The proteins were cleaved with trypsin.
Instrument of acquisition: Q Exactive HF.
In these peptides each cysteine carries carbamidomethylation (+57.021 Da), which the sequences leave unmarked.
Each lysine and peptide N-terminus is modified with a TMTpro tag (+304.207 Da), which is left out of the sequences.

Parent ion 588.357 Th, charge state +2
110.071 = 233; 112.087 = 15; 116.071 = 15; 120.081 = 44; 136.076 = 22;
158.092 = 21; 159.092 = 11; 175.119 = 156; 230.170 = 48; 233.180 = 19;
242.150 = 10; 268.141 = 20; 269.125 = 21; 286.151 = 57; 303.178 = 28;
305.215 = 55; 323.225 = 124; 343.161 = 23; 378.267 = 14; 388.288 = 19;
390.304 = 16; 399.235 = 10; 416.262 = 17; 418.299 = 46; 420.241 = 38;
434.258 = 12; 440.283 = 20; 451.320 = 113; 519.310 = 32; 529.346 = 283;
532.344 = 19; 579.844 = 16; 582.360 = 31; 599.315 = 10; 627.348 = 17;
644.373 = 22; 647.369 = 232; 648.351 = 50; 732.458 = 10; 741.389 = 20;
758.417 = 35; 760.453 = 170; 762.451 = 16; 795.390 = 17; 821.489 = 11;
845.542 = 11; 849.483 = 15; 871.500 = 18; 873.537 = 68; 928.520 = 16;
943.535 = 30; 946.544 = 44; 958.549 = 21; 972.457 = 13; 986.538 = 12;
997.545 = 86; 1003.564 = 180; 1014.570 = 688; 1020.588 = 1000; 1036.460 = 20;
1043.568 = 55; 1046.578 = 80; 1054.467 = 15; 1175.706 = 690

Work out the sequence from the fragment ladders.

Precursor m/z = 588.357, charge = 2+, neutral mass = 1174.699 Da.

Series: y; read from: C-terminus; start: water plus a proton (19.018):
y1 175.119: +156.101 = R
y2 303.178: +128.059 = Q
y3 416.262: +113.084 = L/I
y4 529.346: +113.084 = L/I
y5 644.373: +115.027 = D
y6 758.417: +114.044 = N
The last y ion falls 417.29 short of MH+, which corresponds to L/I with the terminal +304.21

b series read N-terminus first; origin at a proton (1.007):
b1 418.299: +417.292 = L/I with the terminal +304.21
b2 532.344: +114.045 = N
b3 647.369: +115.025 = D
b4 760.453: +113.084 = L/I
b5 873.537: +113.084 = L/I
Between the last b ion and the whole peptide (MH+ - H2O): 284.16 = a gap that fits Q + R (order open)

The spectrum matches LNDLIQR, whose calculated mass is 1174.699 Da. Telling L from I takes more than these masses.

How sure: secure
Explained peaks: imm(R-NH3) = 112.087, y1-NH3 = 158.092, y1 = 175.119, y2-NH3 = 286.151, y2 = 303.178, intact tag = 305.215, internal NDL = 343.161, a1 = 390.304, y3-NH3 = 399.235, y3 = 416.262, b1 = 418.299, y4 = 529.346, b2 = 532.344, prec-NH3(2+) = 579.844, y5-NH3 = 627.348, y5 = 644.373, b3 = 647.369, a4 = 732.458, y6-NH3 = 741.389, y6 = 758.417, b4 = 760.453, a5 = 845.542, b5 = 873.537, prec = 1175.706